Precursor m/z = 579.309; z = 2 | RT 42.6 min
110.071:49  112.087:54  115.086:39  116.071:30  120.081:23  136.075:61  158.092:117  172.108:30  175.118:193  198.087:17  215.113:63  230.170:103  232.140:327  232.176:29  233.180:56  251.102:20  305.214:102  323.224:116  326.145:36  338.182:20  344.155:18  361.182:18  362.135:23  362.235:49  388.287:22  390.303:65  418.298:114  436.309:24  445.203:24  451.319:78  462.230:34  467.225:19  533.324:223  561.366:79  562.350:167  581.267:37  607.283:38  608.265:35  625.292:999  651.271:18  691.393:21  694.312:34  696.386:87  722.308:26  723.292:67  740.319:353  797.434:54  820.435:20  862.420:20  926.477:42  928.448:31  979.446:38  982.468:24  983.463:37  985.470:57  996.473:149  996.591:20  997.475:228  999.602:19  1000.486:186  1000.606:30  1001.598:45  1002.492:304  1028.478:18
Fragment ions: 175.118 (y1); 232.140 (y2); 361.182 (y3); 462.230 (y4); 625.292 (y5); 740.319 (y6); 418.298 (b1); 533.324 (b2); 696.386 (b3); 797.434 (b4); 926.477 (b5); 158.092 (y1-NH3); 215.113 (y2-NH3); 344.155 (y3-NH3); 445.203 (y4-NH3); 607.283 (y5-H2O); 608.265 (y5-NH3); 722.308 (y6-H2O); 723.292 (y6-NH3); 390.303 (a1); 112.087 (immonium R-NH3); 136.075 (immonium Y); 305.214 (intact tag)
Match: (tmtpro)-IN(deam)YTEGR (prob. 99%)
Elemental formula: C44[13C]7H81N11[15N]2O17; Theoretical neutral mass: 1156.6049 Da; Intensity explained: 57%; Organism: Homo sapiens; Residues whose order the peaks leave open: none

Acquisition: The sample material stems from Homo sapiens. Proteins were subjected to digestion with trypsin. For these measurements the instrument was Orbitrap Exploris 480 and fragmentation was done by HCD.